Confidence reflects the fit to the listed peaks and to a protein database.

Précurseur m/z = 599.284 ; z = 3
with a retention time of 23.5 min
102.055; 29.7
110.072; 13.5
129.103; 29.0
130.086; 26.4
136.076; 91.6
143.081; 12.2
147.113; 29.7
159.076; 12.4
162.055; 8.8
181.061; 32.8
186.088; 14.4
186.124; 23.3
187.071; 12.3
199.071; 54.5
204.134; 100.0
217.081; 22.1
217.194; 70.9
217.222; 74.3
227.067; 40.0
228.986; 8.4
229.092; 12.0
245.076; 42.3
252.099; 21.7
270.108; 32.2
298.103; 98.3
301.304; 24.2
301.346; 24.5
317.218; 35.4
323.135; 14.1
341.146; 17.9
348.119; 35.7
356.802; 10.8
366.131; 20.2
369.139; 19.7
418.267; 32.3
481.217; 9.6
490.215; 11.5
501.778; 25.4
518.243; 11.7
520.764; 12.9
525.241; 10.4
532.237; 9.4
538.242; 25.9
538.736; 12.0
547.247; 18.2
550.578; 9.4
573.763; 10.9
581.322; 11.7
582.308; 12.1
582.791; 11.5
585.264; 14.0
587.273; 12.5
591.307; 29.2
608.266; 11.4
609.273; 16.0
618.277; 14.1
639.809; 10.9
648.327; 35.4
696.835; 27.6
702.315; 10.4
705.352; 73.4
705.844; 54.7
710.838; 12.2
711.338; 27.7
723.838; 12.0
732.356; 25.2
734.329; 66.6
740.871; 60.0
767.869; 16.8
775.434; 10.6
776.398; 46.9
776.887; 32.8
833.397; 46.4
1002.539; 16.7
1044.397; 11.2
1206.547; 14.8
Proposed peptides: unknown

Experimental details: Sample from Mus musculus. The sample was digested using trypsin. For these measurements the instrument was Q Exactive HF and fragmentation was done by HCD.